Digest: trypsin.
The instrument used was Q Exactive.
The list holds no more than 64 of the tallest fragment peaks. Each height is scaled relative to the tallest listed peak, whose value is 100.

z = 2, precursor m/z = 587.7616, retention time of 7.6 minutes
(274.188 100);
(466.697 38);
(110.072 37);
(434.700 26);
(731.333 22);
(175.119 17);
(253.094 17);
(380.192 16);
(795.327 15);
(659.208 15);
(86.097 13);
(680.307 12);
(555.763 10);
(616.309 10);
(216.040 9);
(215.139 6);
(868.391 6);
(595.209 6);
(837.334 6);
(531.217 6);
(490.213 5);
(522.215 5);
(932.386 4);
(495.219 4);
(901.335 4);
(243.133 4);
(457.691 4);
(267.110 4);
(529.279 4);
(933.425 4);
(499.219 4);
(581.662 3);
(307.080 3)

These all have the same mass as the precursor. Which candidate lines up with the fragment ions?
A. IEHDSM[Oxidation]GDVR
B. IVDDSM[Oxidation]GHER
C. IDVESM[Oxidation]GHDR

Result: A, IEHDSM[Oxidation]GDVR. Counting the matched b and y ions gives 11 for A, 2 for B and 2 for C.

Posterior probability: 0.99
Explained peaks: immonium L/I 86.097; immonium H 110.072; y1 175.119; a2 215.139; b2 243.133; internal HD 253.094; internal EH 267.110; y2 274.188; b3 380.192; y8-CH4SO²⁺ 434.700; y8-H2O²⁺ 457.691; y8²⁺ 466.697; b4 495.219; y9-CH4SO²⁺ 499.219; y9-H2O²⁺ 522.215; y9²⁺ 531.217; prec-CH4SO²⁺ 555.763; y6 680.307; y7-CH4SO 731.333; y7 795.327; b8-CH4SO 837.334; y8-CH4SO 868.391; b8 901.335; y8 932.386